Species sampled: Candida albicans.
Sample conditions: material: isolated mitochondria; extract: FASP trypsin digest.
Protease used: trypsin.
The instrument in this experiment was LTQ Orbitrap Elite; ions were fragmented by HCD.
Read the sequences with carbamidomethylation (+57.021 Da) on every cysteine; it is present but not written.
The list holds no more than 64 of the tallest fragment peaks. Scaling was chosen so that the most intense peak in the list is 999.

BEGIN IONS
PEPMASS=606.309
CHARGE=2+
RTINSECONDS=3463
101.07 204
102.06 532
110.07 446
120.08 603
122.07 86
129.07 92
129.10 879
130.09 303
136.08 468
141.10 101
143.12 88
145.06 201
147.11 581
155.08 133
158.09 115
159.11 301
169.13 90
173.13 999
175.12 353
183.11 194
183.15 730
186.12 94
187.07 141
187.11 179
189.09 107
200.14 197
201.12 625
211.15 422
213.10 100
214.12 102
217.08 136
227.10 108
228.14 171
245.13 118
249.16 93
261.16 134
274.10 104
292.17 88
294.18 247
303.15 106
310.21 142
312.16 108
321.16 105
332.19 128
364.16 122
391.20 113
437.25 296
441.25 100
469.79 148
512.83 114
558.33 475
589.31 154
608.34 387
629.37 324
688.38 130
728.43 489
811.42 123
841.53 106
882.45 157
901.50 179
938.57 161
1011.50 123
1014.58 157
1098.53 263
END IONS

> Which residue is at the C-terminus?
Lysine (K).

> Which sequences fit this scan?
ISEANQQFFK
Assignment confidence: almost certain

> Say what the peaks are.
- 147.11: y1
- 294.18: y2
- 441.25: y3
- 811.42: y6
- 882.45: y7
- 1011.50: y8
- 1098.53: y9
- 201.12: b2
- 129.10: y1-H2O
- 130.09: y1-NH3
- 183.11: b2-H2O
- 312.16: b3-H2O
- 173.13: a2
- 101.07: imm Q
- 102.06: imm E
- 120.08: imm F
Probably mixed in: SGEPIVAPSLNK (2+), giving b2 145.06, y2 261.16, b3 274.10, y5 558.33, y6 629.37, y7 728.43, y9 938.57